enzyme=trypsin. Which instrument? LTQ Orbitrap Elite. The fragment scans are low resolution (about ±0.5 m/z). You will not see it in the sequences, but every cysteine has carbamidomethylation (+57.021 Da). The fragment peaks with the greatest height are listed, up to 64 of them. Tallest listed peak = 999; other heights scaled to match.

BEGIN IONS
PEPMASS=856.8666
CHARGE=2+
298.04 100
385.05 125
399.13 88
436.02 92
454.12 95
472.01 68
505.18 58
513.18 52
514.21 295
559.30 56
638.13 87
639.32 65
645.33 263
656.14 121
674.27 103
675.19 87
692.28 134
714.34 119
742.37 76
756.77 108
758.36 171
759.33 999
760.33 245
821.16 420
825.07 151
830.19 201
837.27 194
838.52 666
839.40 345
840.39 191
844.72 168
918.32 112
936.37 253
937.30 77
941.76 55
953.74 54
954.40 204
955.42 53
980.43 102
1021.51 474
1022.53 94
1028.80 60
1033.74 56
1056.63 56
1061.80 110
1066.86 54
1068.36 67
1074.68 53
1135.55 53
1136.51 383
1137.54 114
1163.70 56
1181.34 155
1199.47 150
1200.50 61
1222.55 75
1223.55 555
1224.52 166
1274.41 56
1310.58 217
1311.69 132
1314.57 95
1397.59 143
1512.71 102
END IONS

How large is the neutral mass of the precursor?
The m/z less the proton mass (1.00728), all multiplied by 2, is 1711.719 Da.

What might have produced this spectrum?
EADSSSDYVNMDFTK[Label:2H(4)]
Confidence in the match: very strong

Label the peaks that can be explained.
y3 +FTK[Label:2H(4)] 399.13
y4 +D 514.21
y5 +M 645.33
y6 +N 759.33
y8 +YV 1021.51
y9 +D 1136.51
y10 +S 1223.55
y11 +S 1310.58
y11^2 656.14
y12 +S 1397.59
y13 +D 1512.71
y13^2 756.77
b7 692.28
b9 +YV 954.40
b10 +N 1068.36
b11 +M 1199.47
b12 +D 1314.57
y6-NH3 742.37
b3-H2O 298.04
b4-H2O 385.05
b6-H2O 559.30
b7-H2O 674.27
b8-H2O 837.27
b9-H2O 936.37
b11-H2O 1181.34
y6 13C 760.33
b9-H2O 13C 937.30
b9 13C 955.42
y8 13C 1022.53
y9 13C 1137.54
b11 13C 1200.50
y10 13C 1224.52
y11 13C 1311.69

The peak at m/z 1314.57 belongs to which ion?
Peak at m/z 1314.57, assigned b12: the first 12 residues (EADSSSDYVNMD), charge 1+.

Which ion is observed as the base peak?
The identity of the m/z 759.33 peak is y6: the last 6 residues (NMDFTK), charge 1+.

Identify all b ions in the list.
b7, b9, b10, b11 and b12.

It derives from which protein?
Insulin receptor substrate 4 (IRS4, O14654), residues 914 to 928.